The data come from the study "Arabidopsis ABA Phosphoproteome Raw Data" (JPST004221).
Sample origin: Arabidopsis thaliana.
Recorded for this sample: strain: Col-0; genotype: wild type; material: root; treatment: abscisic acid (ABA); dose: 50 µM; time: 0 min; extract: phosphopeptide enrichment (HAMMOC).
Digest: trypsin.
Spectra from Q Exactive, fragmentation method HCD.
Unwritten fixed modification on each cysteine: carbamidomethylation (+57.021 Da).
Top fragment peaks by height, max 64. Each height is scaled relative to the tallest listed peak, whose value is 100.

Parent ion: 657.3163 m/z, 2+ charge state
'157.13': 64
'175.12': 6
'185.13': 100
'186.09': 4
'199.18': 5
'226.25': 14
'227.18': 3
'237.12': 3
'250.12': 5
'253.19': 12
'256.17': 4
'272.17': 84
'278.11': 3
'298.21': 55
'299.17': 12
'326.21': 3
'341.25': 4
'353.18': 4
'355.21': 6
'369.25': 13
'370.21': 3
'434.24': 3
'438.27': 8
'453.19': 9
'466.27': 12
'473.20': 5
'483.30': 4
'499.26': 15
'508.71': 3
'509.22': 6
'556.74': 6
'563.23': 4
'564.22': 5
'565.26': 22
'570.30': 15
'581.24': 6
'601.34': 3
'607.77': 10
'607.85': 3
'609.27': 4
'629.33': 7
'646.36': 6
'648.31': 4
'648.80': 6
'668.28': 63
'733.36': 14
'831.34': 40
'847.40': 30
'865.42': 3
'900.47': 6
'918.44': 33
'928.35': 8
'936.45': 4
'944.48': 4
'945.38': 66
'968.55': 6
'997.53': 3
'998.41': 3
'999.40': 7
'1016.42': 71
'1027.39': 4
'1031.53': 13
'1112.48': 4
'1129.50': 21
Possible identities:
#1 ALLANYSQT[Phospho]PR (prob. 99%)
Mods: phosphorylation on T9 | Error: +0.3 ppm | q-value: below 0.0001 | Residues whose order the peaks leave open: A1-L2
Identified fragments:
* 175.12 = y1
* 272.17 = y2
* 453.19 = y3
* 581.24 = y4
* 668.28 = y5
* 831.34 = y6
* 945.38 = y7
* 473.20 = y7^2
* 1016.42 = y8
* 508.71 = y8^2
* 1129.50 = y9
* 565.26 = y9^2
* 185.13 = b2
* 298.21 = b3
* 369.25 = b4
* 646.36 = b6
* 355.21 = y3-H3PO4
* 563.23 = y4-H2O
* 564.22 = y4-NH3
* 570.30 = y5-H3PO4
* 733.36 = y6-H3PO4
* 847.40 = y7-H3PO4
* 928.35 = y7-NH3
* 918.44 = y8-H3PO4
* 998.41 = y8-H2O
* 999.40 = y8-NH3
* 1031.53 = y9-H3PO4
* 1112.48 = y9-NH3
* 556.74 = y9-NH3^2
* 466.27 = b5-NH3
* 629.33 = b6-NH3
* 944.48 = b9-H3PO4
* 157.13 = a2
* 341.25 = a4
* 648.31 = precursor-H2O^2
* 648.80 = precursor-NH3^2
* 186.09 = internal AN
* 199.18 = internal LL-CO
* 227.18 = internal LL
* 250.12 = internal NY-CO
* 278.11 = internal NY
* 299.17 = internal LAN